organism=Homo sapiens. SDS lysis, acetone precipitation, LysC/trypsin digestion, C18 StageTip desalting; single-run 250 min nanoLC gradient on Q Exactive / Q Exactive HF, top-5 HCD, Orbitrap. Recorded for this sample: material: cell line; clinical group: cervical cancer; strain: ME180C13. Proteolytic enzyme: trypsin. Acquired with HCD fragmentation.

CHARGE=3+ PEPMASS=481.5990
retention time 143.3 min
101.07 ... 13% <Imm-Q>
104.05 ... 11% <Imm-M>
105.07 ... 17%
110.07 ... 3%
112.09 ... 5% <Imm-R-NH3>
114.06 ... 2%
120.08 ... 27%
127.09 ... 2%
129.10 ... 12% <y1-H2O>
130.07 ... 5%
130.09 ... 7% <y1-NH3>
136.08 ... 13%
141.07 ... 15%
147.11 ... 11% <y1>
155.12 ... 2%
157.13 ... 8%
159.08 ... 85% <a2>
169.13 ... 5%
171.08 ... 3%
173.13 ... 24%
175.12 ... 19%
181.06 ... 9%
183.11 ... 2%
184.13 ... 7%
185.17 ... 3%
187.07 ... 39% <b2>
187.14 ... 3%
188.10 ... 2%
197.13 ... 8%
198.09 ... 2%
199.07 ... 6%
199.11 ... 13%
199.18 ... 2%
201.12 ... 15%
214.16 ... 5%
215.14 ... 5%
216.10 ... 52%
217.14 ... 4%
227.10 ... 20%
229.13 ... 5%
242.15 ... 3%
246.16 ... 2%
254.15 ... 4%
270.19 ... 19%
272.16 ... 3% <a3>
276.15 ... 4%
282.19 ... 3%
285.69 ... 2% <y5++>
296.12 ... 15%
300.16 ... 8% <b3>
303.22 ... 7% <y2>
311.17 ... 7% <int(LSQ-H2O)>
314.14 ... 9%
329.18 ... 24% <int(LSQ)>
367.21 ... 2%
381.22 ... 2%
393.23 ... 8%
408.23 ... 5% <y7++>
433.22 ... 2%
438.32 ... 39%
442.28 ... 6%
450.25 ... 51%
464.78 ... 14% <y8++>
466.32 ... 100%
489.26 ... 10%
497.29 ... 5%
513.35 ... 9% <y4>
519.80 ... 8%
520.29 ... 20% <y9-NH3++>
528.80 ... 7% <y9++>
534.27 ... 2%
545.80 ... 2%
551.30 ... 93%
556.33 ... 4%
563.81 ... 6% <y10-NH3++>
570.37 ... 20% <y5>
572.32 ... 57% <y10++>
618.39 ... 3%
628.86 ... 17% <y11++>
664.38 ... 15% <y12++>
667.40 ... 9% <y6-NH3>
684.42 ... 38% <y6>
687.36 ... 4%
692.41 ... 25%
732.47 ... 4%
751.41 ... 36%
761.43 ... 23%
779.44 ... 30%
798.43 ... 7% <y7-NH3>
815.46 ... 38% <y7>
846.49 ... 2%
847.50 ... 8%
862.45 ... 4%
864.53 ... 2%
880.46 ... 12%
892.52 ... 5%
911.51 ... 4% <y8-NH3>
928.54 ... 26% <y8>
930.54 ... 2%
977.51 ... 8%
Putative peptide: DALSQLMNGPIRK, confident
Monoisotopic mass: 1441.7711 Da
Precursor error: +2.8 ppm
Intensity explained: 38%
Source protein: Retinoid-inducible serine carboxypeptidase (SCPEP1, Q9HB40)
Species: Homo sapiens
Order taken from the database: P10-I11